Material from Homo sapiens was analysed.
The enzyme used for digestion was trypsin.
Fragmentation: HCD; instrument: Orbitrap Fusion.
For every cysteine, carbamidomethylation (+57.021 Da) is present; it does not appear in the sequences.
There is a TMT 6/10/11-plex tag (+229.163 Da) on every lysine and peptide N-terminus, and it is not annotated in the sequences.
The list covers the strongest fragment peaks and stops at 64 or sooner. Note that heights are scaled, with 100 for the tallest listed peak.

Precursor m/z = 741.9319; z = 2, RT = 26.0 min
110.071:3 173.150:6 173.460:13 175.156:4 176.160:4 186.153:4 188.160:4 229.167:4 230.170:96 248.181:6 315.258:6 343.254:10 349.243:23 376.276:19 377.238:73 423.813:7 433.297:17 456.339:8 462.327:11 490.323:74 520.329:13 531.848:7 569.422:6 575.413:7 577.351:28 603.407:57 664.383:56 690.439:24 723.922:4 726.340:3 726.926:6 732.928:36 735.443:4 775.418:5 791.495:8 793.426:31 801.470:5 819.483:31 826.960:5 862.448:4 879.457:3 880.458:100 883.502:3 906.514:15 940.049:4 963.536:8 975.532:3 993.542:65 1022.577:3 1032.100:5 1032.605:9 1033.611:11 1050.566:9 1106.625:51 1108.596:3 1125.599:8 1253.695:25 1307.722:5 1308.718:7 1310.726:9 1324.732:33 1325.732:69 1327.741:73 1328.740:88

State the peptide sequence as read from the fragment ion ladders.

The precursor at m/z 741.9319, charge 2+, has a neutral mass of 1481.849 Da.

The y-ion series, read from the C-terminus, with a start of 19.018 (water plus a proton):
y1 376.276: +357.258 = K(+229.16)
y2 433.297: +57.021 = G
y3 520.329: +87.032 = S
y4 577.351: +57.022 = G
y5 664.383: +87.032 = S
y6 793.426: +129.043 = E
y7 880.458: +87.032 = S
y8 993.542: +113.084 = L/I
y9 1106.625: +113.083 = L/I
From the end of the y ladder to the whole peptide (MH+): 376.23 = F with the terminal +229.16

b series | from N-terminus | start H+ (1.007):
b1 377.238: +376.231 = F with the terminal +229.16
b2 490.323: +113.085 = L/I
b3 603.407: +113.084 = L/I
b4 690.439: +87.032 = S
b5 819.483: +129.044 = E
b6 906.514: +87.031 = S
b7 963.536: +57.022 = G
b8 1050.566: +87.030 = S
Last b -> MH+ - H2O (whole peptide): 414.28 = a gap, perhaps G + K(+229.16)

The peptide in the match is FLLSESGSGK, at 1481.850 Da by calculation. These steps cannot tell L from I.

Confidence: secure
Interpreted peaks:
* 376.276 = y1 +K
* 433.297 = y2 +G
* 520.329 = y3 +S
* 577.351 = y4 +G
* 664.383 = y5 +S
* 793.426 = y6 +E
* 880.458 = y7 +S
* 993.542 = y8 +L
* 1106.625 = y9 +L
* 377.238 = b1 +F
* 490.323 = b2 +L
* 603.407 = b3 +L
* 690.439 = b4 +S
* 819.483 = b5 +E
* 906.514 = b6 +S
* 963.536 = b7 +G
* 1050.566 = b8 +S
* 775.418 = y6-18
* 862.448 = y7-18
* 975.532 = y8-18
* 801.470 = b5-18
* 349.243 = a1
* 462.327 = a2
* 575.413 = a3
* 1022.577 = a8
* 732.928 = p-18^2
* 230.170 = intact tag